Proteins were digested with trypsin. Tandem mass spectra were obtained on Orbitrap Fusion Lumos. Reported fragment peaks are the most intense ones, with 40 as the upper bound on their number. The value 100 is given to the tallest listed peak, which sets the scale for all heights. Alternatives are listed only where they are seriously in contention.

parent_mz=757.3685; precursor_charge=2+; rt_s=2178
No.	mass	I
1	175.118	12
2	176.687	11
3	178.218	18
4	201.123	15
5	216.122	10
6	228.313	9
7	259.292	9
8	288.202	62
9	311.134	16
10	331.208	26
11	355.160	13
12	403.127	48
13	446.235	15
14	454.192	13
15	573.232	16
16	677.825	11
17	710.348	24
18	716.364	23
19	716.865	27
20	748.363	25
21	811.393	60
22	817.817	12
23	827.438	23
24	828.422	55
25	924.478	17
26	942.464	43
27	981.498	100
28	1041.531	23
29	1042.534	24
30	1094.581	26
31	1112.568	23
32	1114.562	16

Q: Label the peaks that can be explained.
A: {"175.118": "y1 +R", "288.202": "y2 +L", "710.348": "y6", "811.393": "y7 +T", "924.478": "y8 +L", "981.498": "y9 +G", "1094.581": "y10 +L", "403.127": "b4-NH3", "573.232": "b6-NH3", "748.363": "prec-H2O 2+"}

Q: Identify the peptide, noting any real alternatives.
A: QSGM[Oxidation]LGLTGYSDLR - 99%

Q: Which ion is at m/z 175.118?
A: m/z 175.118 is labelled y1, which refers to the last residue (R), charge 1+.